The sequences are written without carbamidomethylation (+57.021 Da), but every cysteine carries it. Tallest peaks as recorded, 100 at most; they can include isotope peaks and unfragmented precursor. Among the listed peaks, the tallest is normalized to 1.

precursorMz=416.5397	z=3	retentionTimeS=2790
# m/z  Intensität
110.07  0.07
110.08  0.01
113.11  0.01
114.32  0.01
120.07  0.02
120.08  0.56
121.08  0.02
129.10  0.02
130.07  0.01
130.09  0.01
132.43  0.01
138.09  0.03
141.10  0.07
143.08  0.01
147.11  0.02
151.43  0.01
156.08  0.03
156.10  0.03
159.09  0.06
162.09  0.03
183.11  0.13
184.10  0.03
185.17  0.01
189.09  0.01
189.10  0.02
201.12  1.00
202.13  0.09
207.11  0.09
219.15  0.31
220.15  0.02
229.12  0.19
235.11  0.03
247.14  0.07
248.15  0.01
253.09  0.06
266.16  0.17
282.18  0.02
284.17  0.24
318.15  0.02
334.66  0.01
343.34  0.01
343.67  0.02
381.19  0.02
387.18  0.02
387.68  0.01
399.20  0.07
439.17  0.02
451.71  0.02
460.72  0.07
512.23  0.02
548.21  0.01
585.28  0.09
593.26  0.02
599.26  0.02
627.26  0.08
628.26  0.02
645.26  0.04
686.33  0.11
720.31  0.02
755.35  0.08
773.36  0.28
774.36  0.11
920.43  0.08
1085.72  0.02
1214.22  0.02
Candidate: DLVFSTWDHK
Confidence in the match: 0.99
Close rivals: -
Formula: C58H82N14O17 | Explained intensity: 84% | Bonds covered: 8 of 9 | From protein: Angiopoietin-related protein 3 (ANGPTL3, Q9Y5C1)
Annotation:
m/z 110.07: immonium H
m/z 120.08: immonium F
m/z 121.08: immonium F iso1
m/z 129.10: y1-H2O
m/z 130.09: y1-NH3
m/z 147.11: y1
m/z 159.09: immonium W
m/z 189.09: int(ST)
m/z 201.12: a2
m/z 202.13: a2 iso1
m/z 207.11: int(FS-CO)
m/z 219.15: int(VF-CO)
m/z 220.15: int(VF-CO) iso1
m/z 229.12: b2
m/z 235.11: int(FS)
m/z 247.14: int(VF)
m/z 248.15: int(VF) iso1
m/z 253.09: int(DH)
m/z 266.16: y2-H2O
m/z 284.17: y2
m/z 334.66: y5-H2O++
m/z 343.67: y5++
m/z 381.19: y3-H2O
m/z 387.18: y6++
m/z 387.68: y6++ iso1
m/z 399.20: y3
m/z 439.17: int(WDH)
m/z 451.71: y7-H2O++
m/z 460.72: y7++
m/z 585.28: y4
m/z 686.33: y5
m/z 755.35: y6-H2O
m/z 773.36: y6
m/z 774.36: y6 iso1
m/z 920.43: y7

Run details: The sample is from Homo sapiens. Cleavage enzyme: trypsin. MS2 fragmentation method: HCD.